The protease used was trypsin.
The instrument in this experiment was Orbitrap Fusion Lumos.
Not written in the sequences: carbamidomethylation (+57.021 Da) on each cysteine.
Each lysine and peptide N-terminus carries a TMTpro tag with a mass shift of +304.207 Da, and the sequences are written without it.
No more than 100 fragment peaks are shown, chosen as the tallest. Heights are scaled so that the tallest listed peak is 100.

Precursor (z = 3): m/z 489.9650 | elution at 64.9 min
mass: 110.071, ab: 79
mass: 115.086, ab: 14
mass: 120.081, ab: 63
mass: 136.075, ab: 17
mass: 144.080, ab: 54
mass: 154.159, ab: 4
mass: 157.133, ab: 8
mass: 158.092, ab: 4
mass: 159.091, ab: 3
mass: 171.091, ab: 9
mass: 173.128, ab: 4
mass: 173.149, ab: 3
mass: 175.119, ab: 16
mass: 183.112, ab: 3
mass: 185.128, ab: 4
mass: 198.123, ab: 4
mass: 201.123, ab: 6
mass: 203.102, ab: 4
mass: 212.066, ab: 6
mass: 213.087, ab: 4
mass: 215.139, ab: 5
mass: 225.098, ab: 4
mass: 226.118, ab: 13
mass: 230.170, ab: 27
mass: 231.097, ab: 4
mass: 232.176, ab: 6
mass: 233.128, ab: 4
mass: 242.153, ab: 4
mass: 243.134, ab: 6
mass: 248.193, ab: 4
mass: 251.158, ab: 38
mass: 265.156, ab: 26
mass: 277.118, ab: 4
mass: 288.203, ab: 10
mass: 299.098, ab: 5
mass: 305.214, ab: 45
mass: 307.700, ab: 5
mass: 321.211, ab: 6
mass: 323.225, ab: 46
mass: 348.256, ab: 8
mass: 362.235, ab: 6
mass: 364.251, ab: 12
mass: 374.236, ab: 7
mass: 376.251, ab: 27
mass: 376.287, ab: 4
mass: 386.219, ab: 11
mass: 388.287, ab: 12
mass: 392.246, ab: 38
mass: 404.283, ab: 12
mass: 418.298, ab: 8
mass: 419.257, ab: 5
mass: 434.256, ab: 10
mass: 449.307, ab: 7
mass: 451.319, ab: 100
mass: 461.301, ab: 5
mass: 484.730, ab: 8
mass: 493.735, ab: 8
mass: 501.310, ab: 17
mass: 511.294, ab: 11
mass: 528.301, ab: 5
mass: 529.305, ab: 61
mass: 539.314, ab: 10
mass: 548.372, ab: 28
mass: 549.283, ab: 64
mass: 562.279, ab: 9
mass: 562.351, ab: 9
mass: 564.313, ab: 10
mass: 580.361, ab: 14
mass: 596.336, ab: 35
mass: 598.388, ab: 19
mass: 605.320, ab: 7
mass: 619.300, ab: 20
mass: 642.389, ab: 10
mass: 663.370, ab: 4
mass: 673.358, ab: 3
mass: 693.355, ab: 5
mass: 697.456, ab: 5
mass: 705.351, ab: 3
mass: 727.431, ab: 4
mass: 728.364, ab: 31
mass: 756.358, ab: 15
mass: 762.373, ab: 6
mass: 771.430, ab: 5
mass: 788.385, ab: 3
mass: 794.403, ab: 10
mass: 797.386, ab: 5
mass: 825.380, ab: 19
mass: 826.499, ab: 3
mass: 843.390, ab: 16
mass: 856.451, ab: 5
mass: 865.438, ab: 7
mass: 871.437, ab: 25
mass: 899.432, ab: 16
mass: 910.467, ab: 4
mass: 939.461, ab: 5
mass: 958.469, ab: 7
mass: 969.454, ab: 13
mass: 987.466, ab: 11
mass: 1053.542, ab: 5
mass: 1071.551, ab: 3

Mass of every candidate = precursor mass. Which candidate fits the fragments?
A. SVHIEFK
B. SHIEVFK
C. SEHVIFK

SHIEVFK, choice B. The b and y ions that match come to 4 for A, 10 for B and 3 for C.

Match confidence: near certain
Fragment annotation: 451.32 -> y1, 110.07 -> H immonium, 120.08 -> F immonium, 529.31 -> b2, 305.21 -> cleaved tag, 392.25 -> b1, 265.16 -> b2++, 598.39 -> y2, 501.31 -> a2, 364.25 -> a1, 511.29 -> b2-H2O, 386.22 -> b4++, 642.39 -> b3, 771.43 -> b4, 697.46 -> y3, 826.50 -> y4